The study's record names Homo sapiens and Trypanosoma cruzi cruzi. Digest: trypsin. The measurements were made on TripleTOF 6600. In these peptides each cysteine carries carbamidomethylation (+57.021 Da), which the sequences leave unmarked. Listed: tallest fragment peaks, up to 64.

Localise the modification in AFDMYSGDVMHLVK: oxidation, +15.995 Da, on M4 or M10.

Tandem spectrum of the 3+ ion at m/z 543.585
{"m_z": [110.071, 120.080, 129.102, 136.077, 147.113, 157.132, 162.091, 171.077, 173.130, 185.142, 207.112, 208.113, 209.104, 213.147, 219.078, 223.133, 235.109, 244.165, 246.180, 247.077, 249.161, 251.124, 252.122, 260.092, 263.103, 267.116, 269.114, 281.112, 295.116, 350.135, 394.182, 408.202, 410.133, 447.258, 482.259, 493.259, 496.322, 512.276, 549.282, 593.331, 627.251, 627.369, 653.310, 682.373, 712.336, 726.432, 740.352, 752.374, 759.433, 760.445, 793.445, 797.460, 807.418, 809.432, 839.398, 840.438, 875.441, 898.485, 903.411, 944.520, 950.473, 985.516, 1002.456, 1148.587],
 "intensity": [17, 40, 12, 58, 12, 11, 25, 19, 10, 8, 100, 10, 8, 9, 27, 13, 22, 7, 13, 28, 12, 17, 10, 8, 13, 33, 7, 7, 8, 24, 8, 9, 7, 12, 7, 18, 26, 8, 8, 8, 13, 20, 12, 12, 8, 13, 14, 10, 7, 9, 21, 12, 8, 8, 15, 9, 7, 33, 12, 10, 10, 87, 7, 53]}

AFDM[Oxidation]YSGDVMHLVK, with M4 as the site. The evidence from y8 at 898.485, y9 at 985.516 and y10 at 1148.587 fits M4 and not M10.

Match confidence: firm, 99%
Peak annotations: 147.113 is y1, 246.180 is y2, 496.322 is y4, 627.369 is y5, 726.432 is y6, 898.485 is y8, 985.516 is y9, 493.259 is y9(2+), 1148.587 is y10, 129.102 is y1-H2O, 110.071 is imm H, 120.080 is imm F, 136.077 is imm Y